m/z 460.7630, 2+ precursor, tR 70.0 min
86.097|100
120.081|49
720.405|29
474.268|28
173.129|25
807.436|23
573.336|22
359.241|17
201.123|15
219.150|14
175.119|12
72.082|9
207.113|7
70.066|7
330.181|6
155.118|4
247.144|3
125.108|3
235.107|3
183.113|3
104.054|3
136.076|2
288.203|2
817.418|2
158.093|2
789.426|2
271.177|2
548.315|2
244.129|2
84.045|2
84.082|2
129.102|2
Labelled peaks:
- y1 +R, 175.119
- y2 +I, 288.203
- y3 +A, 359.241
- y4 +D, 474.268
- y5 +V, 573.336
- y6 +F, 720.405
- y7 +S, 807.436
- b2 +LS, 201.123
- y1-NH3, 158.093
- y2-NH3, 271.177
- y7-H2O, 789.426
- b2-H2O, 183.113
- b3-H2O, 330.181
- a2, 173.129
- int(SF-CO), 207.113
- int(FV-CO), 219.150
- int(SF), 235.107
- int(FV), 247.144
- imm(V), 72.082
- imm(L/I), 86.097
- imm(F), 120.081
Proposed sequence: LSFVDAIR
Estimated confidence: 0.99
Modifications: none; Elemental formula: C42H69N11O12; Theoretical neutral mass: 919.5127 Da; Precursor mass error: -1.4 ppm; Intensity explained: 93%; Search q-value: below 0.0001; Observed mass: 919.511 Da

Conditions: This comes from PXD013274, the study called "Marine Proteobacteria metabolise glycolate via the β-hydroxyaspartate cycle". Species sampled: Paracoccus denitrificans PD1222. Recorded for this sample: strain: PD1222; material: cells; time: mid-exponential phase; extract: SDS lysate, tryptic peptides (SP3). Digestion of the proteins employed trypsin. Instrument: Q Exactive.